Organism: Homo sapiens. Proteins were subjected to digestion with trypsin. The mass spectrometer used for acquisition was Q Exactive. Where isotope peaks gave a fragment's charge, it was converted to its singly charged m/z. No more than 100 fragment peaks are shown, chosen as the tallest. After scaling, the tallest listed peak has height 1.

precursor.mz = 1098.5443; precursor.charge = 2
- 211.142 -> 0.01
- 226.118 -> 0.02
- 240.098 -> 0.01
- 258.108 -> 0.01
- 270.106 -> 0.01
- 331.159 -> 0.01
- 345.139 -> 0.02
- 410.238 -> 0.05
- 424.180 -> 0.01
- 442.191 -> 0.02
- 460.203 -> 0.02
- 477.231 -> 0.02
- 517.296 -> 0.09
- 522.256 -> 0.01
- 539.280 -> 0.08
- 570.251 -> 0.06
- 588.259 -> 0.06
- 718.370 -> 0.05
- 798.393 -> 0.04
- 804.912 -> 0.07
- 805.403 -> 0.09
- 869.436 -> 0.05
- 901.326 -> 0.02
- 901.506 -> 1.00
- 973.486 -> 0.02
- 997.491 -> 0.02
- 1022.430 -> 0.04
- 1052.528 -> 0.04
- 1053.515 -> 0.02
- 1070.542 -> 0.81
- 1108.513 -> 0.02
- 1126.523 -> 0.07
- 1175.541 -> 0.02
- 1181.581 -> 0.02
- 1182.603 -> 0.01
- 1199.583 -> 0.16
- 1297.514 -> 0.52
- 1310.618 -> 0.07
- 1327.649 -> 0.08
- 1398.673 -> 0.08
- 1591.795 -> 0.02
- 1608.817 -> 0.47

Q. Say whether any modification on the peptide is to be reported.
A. No modifications to list.

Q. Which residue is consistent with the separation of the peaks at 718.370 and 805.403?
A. It works out to 87.033, which fits serine (S) (residue mass 87.032).

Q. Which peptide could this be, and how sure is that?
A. ATASEQPLAQEPPASGGSPATTK
Reliability: 99%

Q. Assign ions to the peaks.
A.
| m/z | ion |
|---|---|
| 211.142 | internal-PL |
| 226.118 | b3-H2O |
| 240.098 | internal-EQ-H2O |
| 258.108 | internal-EQ |
| 331.159 | b4 |
| 345.139 | internal-SEQ |
| 410.238 | internal-QPLA |
| 442.191 | b5-H2O |
| 460.203 | b5 |
| 517.296 | y5 |
| 539.280 | internal-PLAQE |
| 570.251 | b6-H2O |
| 588.259 | b6 |
| 718.370 | y8 |
| 798.393 | b8 |
| 804.912 | y17(2+) |
| 805.403 | y9 |
| 869.436 | b9 |
| 973.486 | y11 |
| 997.491 | b10 |
| 1052.528 | y12-H2O |
| 1053.515 | y12-NH3 |
| 1070.542 | y12 |
| 1108.513 | b11-H2O |
| 1126.523 | b11 |
| 1181.581 | y13-H2O |
| 1199.583 | y13 |
| 1310.618 | y14-NH3 |
| 1327.649 | y14 |
| 1398.673 | y15 |
| 1591.795 | y17-NH3 |
| 1608.817 | y17 |

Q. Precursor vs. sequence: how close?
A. Theoretical m/z = 1098.5426, thus error = +1.6 ppm.

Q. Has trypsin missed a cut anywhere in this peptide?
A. None present.

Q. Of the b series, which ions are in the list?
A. b4, b5, b6, b8, b9, b10 and b11.

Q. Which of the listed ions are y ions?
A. y5, y8, y9, y11, y12, y13, y14, y15 and y17.